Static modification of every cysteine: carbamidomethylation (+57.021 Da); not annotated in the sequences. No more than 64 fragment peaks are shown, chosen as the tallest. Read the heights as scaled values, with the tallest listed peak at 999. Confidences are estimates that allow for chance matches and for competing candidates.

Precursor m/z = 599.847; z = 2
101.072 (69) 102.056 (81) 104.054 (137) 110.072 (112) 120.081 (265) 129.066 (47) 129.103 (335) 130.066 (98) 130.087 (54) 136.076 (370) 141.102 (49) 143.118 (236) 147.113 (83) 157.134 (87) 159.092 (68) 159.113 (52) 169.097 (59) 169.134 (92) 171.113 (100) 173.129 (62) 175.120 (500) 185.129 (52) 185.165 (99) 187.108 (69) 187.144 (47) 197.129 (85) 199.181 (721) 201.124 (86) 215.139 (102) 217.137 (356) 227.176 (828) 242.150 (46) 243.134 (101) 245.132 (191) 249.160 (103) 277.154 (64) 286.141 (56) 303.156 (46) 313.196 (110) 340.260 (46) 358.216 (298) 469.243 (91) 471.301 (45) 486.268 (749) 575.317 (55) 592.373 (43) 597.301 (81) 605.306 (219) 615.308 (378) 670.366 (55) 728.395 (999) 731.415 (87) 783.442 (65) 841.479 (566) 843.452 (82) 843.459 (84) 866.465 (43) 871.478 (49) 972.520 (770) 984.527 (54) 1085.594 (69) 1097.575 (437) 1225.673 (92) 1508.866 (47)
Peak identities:
ion	m/z
y1	175.120
y4	486.268
y5	615.308
y6	728.395
y7	841.479
y8	972.520
y9	1085.594
b2	227.176
b3	358.216
b4	471.301
y4-NH3	469.243
y5-H2O	597.301
a2	199.181
int(PV-CO)	169.134
int(PV)	197.129
int(LE-CO)	215.139
int(LM-CO)	217.137
int(LE)	243.134
int(LM)	245.132
imm. E	102.056
imm. M	104.054
Putative peptide: LLMILEPVDR (firm, 99%)
Mods: none | Elemental formula: C54H95N13O15S | Calculated monoisotopic mass: 1197.6791 Da | Cleavages seen: 7 of 9 | Source protein: Phosphatidylinositol 4-phosphate 5-kinase (Tb07.21H15.560, Q57XR1) | Protein's organism: Trypanosoma brucei | Observed mass: 1197.679 Da | Order not fixed by the main ion series: P7-D9

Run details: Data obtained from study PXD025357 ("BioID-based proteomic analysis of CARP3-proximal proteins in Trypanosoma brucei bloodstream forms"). Species sampled: Trypanosoma brucei. Experimental condition: material: cells; time: bloodstream form. Peptides were produced with trypsin as the protease. The instrument used was Q Exactive. Processing: isotope clusters collapsed and converted to charge 1; other peaks left as measured.